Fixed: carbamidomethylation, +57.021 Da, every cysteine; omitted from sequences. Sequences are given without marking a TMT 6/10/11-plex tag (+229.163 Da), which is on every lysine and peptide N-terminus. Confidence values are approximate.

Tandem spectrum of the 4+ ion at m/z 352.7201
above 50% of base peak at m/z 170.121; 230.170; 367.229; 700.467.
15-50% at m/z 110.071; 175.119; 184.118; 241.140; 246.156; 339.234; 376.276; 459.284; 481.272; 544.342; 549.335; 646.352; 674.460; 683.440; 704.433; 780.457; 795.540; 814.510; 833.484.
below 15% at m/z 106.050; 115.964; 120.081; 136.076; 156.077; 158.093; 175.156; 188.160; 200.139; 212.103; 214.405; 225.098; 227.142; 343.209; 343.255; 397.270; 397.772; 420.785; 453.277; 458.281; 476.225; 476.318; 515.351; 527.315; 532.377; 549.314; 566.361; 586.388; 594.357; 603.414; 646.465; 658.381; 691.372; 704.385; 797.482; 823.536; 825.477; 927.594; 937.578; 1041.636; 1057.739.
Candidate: HNLNPARK [0.99]
Modifications: only the fixed ones; Elemental formula: C56[13C]8H108N18[15N]2O15; Monoisotopic mass: 1406.8512 Da; Error: +0.1 ppm; Intensity explained: 55%; Precursor neutral mass: 1406.851 Da; Order not fixed by the main ion series: none
Peak assignments: 110.07 is imm H; 184.12 is b1^2; 212.10 is internal NP; 230.17 is tag ion; 241.14 is b2^2; 339.23 is a1; 367.23 is b1; 376.28 is y1; 453.28 is a2; 481.27 is b2; 515.35 is y2-NH3; 532.38 is y2; 566.36 is a3; 586.39 is y3-NH3; 594.36 is b3; 603.41 is y3; 683.44 is y4-NH3; 691.37 is b4-NH3; 700.47 is y4; 704.43 is prec^2; 797.48 is y5-NH3; 814.51 is y5; 927.59 is y6; 1041.64 is y7

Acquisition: In terms of species, the sample is from Homo sapiens. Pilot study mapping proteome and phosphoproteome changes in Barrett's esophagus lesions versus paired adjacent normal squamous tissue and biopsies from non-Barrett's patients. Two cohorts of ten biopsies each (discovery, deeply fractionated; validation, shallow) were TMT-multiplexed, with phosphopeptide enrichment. Sample conditions: material: esophageal biopsy; multiplexed: Barrett's esophagus, paired adjacent normal and non-Barrett's control biopsies. Proteins were cut into peptides with trypsin. Spectra from Q Exactive HF-X. These are deconvoluted peaks, so an ion of higher charge, the precursor included, can appear at its 1+ m/z.